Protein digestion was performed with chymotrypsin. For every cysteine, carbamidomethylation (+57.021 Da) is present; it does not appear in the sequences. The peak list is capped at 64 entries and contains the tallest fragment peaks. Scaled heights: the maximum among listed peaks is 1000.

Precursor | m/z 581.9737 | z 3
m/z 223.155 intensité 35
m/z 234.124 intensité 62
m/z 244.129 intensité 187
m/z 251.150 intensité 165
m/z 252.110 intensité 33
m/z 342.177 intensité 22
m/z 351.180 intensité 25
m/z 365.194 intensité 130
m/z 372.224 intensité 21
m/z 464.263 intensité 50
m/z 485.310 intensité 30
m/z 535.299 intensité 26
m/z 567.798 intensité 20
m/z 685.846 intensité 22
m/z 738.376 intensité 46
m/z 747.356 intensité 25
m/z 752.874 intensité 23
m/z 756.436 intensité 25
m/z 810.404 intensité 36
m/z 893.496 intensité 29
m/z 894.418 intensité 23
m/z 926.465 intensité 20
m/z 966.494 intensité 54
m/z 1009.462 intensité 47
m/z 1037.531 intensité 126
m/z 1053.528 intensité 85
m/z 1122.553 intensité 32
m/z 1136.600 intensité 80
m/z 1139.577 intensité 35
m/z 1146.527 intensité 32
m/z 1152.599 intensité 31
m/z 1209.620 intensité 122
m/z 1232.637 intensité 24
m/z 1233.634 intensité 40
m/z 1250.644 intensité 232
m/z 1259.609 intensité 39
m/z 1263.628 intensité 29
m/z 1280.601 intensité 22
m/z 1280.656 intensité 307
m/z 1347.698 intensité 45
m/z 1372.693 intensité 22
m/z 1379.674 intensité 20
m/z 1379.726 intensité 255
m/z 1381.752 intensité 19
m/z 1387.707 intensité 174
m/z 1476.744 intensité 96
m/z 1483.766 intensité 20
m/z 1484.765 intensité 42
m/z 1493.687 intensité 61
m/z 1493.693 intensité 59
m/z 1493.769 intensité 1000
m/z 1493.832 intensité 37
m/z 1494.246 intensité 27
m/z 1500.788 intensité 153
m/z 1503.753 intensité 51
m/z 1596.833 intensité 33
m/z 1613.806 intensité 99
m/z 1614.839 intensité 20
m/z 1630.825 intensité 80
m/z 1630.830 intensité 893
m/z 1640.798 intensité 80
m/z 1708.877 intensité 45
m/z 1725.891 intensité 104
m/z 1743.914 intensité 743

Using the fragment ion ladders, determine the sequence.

A neutral mass of 1742.899 Da follows from the precursor at m/z 581.9737 with charge 3+.

Here is the y series, read from the C-terminus and starting from water plus a proton (19.018):
y2 244.129: +225.111 = possibly P + Q (order not shown)
y3 372.224: +128.095 = K
y4 485.310: +113.086 = L/I
y6 756.436: +271.126 = possibly D + R (order not shown)
y7 893.496: +137.060 = H
y8 1053.528: +160.032 = C(+57.02)
y9 1152.599: +99.071 = V
y10 1209.620: +57.021 = G
y11 1280.656: +71.036 = A
y12 1379.726: +99.070 = V
y13 1493.769: +114.043 = N
y14 1630.825: +137.056 = H
Whole peptide (MH+) minus the last y ion: 113.08 = L/I

b ions in order from the N-terminus, measured from a proton (1.007):
b2 251.150: +250.143 = possibly H + L/I (order not shown)
b3 365.194: +114.044 = N
b4 464.263: +99.069 = V
b5 535.299: +71.036 = A
b ion 1259.609: +724.310 = a stretch that the mass alone does not identify
b ion 1372.693: +113.084 = L/I
b ion 1500.788: +128.095 = K
From the last b ion to the whole peptide (MH+ - H2O): 225.11 = possibly P + Q (order not shown)

These steps get as far as LHNVAGVCH(271.126 Da)LK(225.111 Da), leaving the gaps open. Read L as L or I.

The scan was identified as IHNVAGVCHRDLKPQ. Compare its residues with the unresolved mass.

271.126: RD, 271.128 by calculation
225.111: PQ, 225.111 by calculation
Whole peptide: calculated 1742.900 Da, measured 1742.899.

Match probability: 99%
Peak labels: 223.16 [a2], 244.13 [y2], 251.15 [b2], 252.11 [int HN], 342.18 [int NVAG], 351.18 [int HNV], 365.19 [b3], 372.22 [y3], 464.26 [b4], 485.31 [y4], 535.30 [b5], 567.80 [y9-H2O 2+], 738.38 [y13-H2O 2+], 756.44 [y6], 893.50 [y7], 1053.53 [y8], 1152.60 [y9], 1209.62 [y10], 1259.61 [b11], 1263.63 [y11-NH3], 1280.66 [y11], 1372.69 [b12], 1379.73 [y12], 1476.74 [y13-NH3], 1483.77 [b13-NH3], 1493.77 [y13], 1500.79 [b13], 1613.81 [y14-NH3], 1630.83 [y14], 1743.91 [prec]